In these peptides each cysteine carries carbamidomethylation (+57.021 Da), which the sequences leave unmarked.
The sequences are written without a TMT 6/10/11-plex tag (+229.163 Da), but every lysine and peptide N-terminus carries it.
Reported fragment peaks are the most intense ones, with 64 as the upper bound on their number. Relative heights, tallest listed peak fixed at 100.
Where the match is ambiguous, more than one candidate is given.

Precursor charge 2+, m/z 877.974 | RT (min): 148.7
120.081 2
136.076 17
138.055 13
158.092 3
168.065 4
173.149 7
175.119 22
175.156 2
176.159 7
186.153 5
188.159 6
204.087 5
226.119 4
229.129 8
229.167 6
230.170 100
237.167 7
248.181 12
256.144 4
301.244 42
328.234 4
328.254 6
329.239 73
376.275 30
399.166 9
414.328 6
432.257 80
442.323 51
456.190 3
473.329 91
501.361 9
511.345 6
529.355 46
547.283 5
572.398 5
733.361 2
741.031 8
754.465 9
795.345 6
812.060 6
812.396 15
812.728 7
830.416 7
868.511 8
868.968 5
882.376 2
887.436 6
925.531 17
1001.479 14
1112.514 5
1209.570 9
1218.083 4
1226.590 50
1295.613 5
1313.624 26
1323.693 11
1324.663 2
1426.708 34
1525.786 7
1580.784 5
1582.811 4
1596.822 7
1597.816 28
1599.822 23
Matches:
1. VLSPQGGGPWDSVAR	almost certain, 99%
Molecular formula: C75[13C]4H124N21[15N]O23; Matched intensity: 65%; Backbone bonds with an ion: 10 of 14; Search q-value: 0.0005; Protein: Advanced glycosylation end product-specific receptor (AGER, Q15109); Protein positions: 63-77; Residues the ladder does not order: P4-Q5, S12-A14
Fragment matches:
120.081 2 unassigned
136.076 17 unassigned
138.055 13 unassigned
158.092 3 y1-17
168.065 4 unassigned
173.149 7 unassigned
175.119 22 y1
175.156 2 unassigned
176.159 7 unassigned
186.153 5 unassigned
188.159 6 unassigned
204.087 5 unassigned
226.119 4 int PQ
229.129 8 y2-17
229.167 6 unassigned
230.170 100 tag ion
237.167 7 unassigned
248.181 12 unassigned
256.144 4 unassigned
301.244 42 a1
328.234 4 unassigned
328.254 6 unassigned
329.239 73 b1
376.275 30 unassigned
399.166 9 int PWD
414.328 6 a2
432.257 80 y4
442.323 51 b2
456.190 3 int GPWD
473.329 91 unassigned
501.361 9 a3
511.345 6 b3-18
529.355 46 b3
547.283 5 y5
572.398 5 unassigned
733.361 2 y6
741.031 8 unassigned
754.465 9 b5
795.345 6 unassigned
812.060 6 unassigned
812.396 15 unassigned
812.728 7 unassigned
830.416 7 y7
868.511 8 b7
868.968 5 parent-18^2+
882.376 2 unassigned
887.436 6 y8
925.531 17 b8
1001.479 14 y10
1112.514 5 y11-17
1209.570 9 y12-17
1218.083 4 unassigned
1226.590 50 y12
1295.613 5 y13-18
1313.624 26 y13
1323.693 11 b11
1324.663 2 unassigned
1426.708 34 y14
1525.786 7 unassigned
1580.784 5 unassigned
1582.811 4 unassigned
1596.822 7 unassigned
1597.816 28 unassigned
1599.822 23 unassigned

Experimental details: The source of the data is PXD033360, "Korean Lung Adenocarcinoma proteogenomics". Taxonomy: Homo sapiens. Enzymatic digestion was performed using trypsin. Peptides were fragmented with HCD and the spectra were recorded on Q Exactive.